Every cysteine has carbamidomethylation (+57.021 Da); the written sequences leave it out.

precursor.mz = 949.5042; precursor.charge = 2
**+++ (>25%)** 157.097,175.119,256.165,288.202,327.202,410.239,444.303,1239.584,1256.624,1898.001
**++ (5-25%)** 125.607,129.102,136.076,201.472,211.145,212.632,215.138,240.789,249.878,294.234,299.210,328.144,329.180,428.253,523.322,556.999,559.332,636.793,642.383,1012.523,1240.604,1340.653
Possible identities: {"GVVATLTPEEVNEDRLR": "confident"}
Mods: none; Precursor mass error: +1.8 ppm; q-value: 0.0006; From protein: Band 7 protein (SEA0026, Q54705); Residues: 167-183; Species: Synechococcus elongatus; Observed mass: 1896.994 Da
What each peak is:
- 175.119: y(1)
- 288.202: y(2)
- 444.303: y(3)
- 559.332: y(4)
- 1256.624: y(10)
- 157.097: b(2)
- 256.165: b(3)
- 327.202: b(4)
- 428.253: b(5)
- 642.383: b(7)
- 1012.523: y(8)-H2O
- 1340.653: y(11)-NH3
- 410.239: b(5)-H2O
- 523.322: b(6)-H2O
- 129.102: a(2)
- 299.210: a(4)
- 1898.001: precursor
- 215.138: int TL

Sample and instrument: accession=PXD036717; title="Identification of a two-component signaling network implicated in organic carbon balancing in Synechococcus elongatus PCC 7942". Origin (species): Synechococcus elongatus PCC 7942 = FACHB-805. The sample: strain: PCC 7942; material: cells; genotype: sucrose export strain (CscB-SPS); extract: streptavidin-enriched biotinylated proteins; comparison: RpaA-APEX2 bait versus parent strain without fusion. Digest: trypsin. Instrument of acquisition: Q Exactive. Peaks come from MaxQuant's processed lists, in which most multiply charged fragments are given as 1+.